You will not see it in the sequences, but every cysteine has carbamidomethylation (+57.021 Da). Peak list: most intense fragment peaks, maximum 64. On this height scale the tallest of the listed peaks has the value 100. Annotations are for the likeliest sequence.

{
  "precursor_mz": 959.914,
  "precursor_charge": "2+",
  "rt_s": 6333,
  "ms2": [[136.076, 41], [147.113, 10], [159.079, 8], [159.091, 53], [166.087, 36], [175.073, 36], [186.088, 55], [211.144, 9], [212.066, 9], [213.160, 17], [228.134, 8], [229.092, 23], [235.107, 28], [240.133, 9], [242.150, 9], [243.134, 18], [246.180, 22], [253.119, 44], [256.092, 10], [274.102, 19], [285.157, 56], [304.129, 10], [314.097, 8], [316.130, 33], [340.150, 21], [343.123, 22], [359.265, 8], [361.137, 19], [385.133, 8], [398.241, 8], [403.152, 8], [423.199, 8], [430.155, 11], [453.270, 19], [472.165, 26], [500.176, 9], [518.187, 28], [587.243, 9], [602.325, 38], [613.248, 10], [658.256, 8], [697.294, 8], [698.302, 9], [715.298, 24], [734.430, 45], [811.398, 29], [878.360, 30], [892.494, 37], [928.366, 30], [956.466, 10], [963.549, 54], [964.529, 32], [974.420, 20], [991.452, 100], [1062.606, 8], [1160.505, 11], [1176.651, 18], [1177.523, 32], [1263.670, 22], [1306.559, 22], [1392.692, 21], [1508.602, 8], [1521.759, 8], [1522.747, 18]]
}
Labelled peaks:
166.09 y1 +F
253.12 y2 +S
340.15 y3 +S
613.25 y6 +SDA
928.37 y8 +WE
229.09 b2 +NN
587.24 b5 +DDK
715.30 b6 +Q
878.36 b7 +Y
991.45 b8 +I
1177.52 b9 +W
1306.56 b10 +E
697.29 b11++ +S
1508.60 b12 +D
235.11 y2-H2O
212.07 b2-NH3
974.42 b8-NH3
1160.51 b9-NH3
316.13 a3
175.07 int SS
256.09 int SDA-H2O
274.10 int SDA
361.14 int SDAS
518.19 int WESD
136.08 imm. Y
159.09 imm. W
What it could be:
#1 NNDDKQYIWESDASSF - 99%
Formula: C83H115N21O32
Theoretical neutral mass: 1917.8017 Da
Intensity explained: 49%
Bonds covered: 12 of 15
Protein: Histidine kinase/HSP90-like ATPase domain-containing protein (NEMVEDRAFT_v1g181671, A7RT97)
Residues: 217-232
Order not shown by the fragments: D3-K5

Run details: Organism of origin: Nematostella vectensis. Experimental condition: material: whole polyps (3 females pooled); strain: North Carolina population; treatment: control (20 °C, normal conditions). enzyme=trypsin. The measurements used Q Exactive as the mass spectrometer and HCD for fragmentation.